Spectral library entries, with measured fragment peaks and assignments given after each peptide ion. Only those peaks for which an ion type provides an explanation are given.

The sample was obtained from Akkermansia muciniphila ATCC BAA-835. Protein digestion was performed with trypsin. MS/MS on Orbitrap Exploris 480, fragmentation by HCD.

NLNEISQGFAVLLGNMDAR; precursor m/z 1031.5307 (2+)
```text
1478.749 | 56 (y14)
1391.726 | 16 (y13)
1263.658 | 46 (y12)
1206.630 | 16 (y11)
1059.563 | 40 (y10)
989.531 | 43 (y9 iso1)
988.527 | 42 (y9)
889.454 | 74 (y8)
776.374 | 49 (y7)
663.288 | 78 (y6)
584.305 | 22 (b5)
567.278 | 12 (b5-NH3)
471.219 | 100 (b4)
454.191 | 21 (b4-NH3)
443.226 | 15 (a4)
357.177 | 46 (int LNE)
342.175 | 21 (b3)
339.166 | 13 (int LNE-H2O)
246.156 | 57 (y2)
228.134 | 59 (b2)
200.139 | 40 (a2)
175.119 | 24 (y1)
120.081 | 30 (imm(F))
```
Estimated confidence: 0.90

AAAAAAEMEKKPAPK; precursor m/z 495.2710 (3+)
```text
671.363 | 74 (y13^2)
635.845 | 47 (y12^2)
600.323 | 86 (y11^2)
564.806 | 26 (y10^2)
556.300 | 17 (y10-NH3^2)
412.256 | 16 (y4)
244.165 | 100 (y2)
226.155 | 28 (y2-H2O)
214.118 | 31 (b3)
147.113 | 27 (y1)
143.081 | 73 (b2)
129.102 | 45 (y1-H2O)
115.086 | 88 (a2)
```
Estimated confidence: 0.99

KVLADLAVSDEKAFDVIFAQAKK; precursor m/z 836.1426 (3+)
```text
1237.695 | 21 (y11)
1189.650 | 14 (y22^2)
1166.660 | 18 (y10)
1140.124 | 41 (y21^2)
1083.583 | 20 (y20^2)
1048.064 | 11 (y19^2)
1019.586 | 14 (y9)
1012.570 | 10 (b10)
990.545 | 11 (y18^2)
933.997 | 12 (y17^2)
907.998 | 5 (b17^2)
904.564 | 12 (y8)
898.482 | 9 (y16^2)
851.458 | 5 (b16^2)
848.949 | 8 (y15^2)
830.465 | 13 (parent-NH3^3)
810.512 | 14 (b8)
805.498 | 14 (y7)
801.924 | 10 (b15^2)
747.920 | 10 (y13^2)
744.409 | 5 (b14^2)
711.443 | 11 (b7)
692.411 | 17 (y6)
683.405 | 5 (y12^2)
670.875 | 13 (b13^2)
661.870 | 5 (b13-H2O^2)
640.406 | 8 (b6)
619.353 | 4 (y11^2)
545.341 | 8 (y5)
527.319 | 7 (b5)
474.306 | 5 (y4)
412.291 | 5 (b4)
346.245 | 7 (y3)
341.255 | 7 (b3)
300.155 | 6 (int LAD)
275.208 | 6 (y2)
228.171 | 8 (b2)
200.140 | 5 (int KA)
147.113 | 5 (y1)
129.102 | 100 (y1-H2O)
120.081 | 10 (imm(F))
101.107 | 4 (a1)
```
Estimated confidence: 0.90

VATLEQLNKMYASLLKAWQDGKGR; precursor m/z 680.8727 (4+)
```text
1168.620 | 13 (y20^2)
1158.637 | 12 (y10)
1128.605 | 11 (b10)
1104.091 | 10 (y19^2)
1045.556 | 33 (y9)
1040.068 | 18 (y18^2)
983.520 | 22 (y17^2)
926.499 | 13 (y16^2)
917.459 | 68 (y8)
874.468 | 65 (y23^3)
862.453 | 36 (y15^2)
850.793 | 100 (y22^3)
846.422 | 48 (y7)
817.111 | 39 (y21^3)
796.930 | 48 (y14^2)
779.413 | 54 (y20^3)
773.408 | 18 (b14-NH3^2)
736.395 | 17 (y19^3)
715.399 | 59 (y13^2)
693.710 | 9 (y18^3)
676.615 | 21 (parent-NH3^4)
676.372 | 13 (parent-H2O^4)
660.342 | 21 (y6)
638.590 | 9 (y22^4 iso1)
638.343 | 10 (y22^4)
636.361 | 11 (y11^2)
579.823 | 24 (y10^2)
532.284 | 19 (y5)
523.280 | 27 (y9^2)
459.232 | 11 (y8^2)
417.259 | 33 (y4)
371.193 | 7 (int LEQ)
272.160 | 27 (b3)
258.110 | 7 (int EQ)
254.150 | 15 (b3-H2O)
242.186 | 9 (int LK)
232.142 | 7 (y2)
215.139 | 15 (int TL)
187.144 | 30 (int TL-CO)
171.113 | 64 (b2)
143.118 | 75 (a2)
136.075 | 28 (imm(Y))
104.053 | 12 (imm(M))
```
Estimated confidence: 0.99